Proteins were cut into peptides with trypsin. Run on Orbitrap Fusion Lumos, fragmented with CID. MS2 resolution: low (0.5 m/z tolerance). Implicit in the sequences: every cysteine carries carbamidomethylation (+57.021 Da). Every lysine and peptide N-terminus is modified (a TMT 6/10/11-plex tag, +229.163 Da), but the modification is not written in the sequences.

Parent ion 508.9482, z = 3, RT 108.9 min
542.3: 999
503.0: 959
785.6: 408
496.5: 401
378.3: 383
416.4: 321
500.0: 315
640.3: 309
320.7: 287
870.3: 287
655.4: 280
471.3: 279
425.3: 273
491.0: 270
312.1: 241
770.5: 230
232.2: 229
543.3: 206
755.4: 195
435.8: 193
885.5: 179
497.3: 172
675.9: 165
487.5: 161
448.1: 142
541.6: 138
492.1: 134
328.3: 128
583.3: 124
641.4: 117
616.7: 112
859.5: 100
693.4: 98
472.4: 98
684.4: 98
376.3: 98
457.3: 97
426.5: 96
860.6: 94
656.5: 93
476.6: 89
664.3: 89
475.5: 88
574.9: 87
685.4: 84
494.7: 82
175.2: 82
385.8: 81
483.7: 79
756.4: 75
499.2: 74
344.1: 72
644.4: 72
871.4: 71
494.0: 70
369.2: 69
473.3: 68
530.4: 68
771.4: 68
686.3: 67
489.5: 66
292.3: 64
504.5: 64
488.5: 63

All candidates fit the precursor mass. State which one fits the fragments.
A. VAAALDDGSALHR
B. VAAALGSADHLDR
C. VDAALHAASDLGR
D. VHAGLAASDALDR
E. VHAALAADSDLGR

Answer: A

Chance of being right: 99%
Annotated peaks:
b4	542.3
p-H2O 3+	503.0
y4	496.5
y7 2+	378.3
y6	640.3
y6 2+	320.7
y8	870.3
b5	655.4
b3	471.3
y3	425.3
b6	770.5
b4 isotope	543.3
y7	755.4
y8 2+	435.8
b7	885.5
y4 isotope	497.3
b12 2+	675.9
y5	583.3
y6 isotope	641.4
b3 isotope	472.4
b5 isotope	656.5
y1	175.2
b6 2+	385.8
y7 isotope	756.4
y8 isotope	871.4
y7-H2O 2+	369.2
b6 isotope	771.4
y5 2+	292.3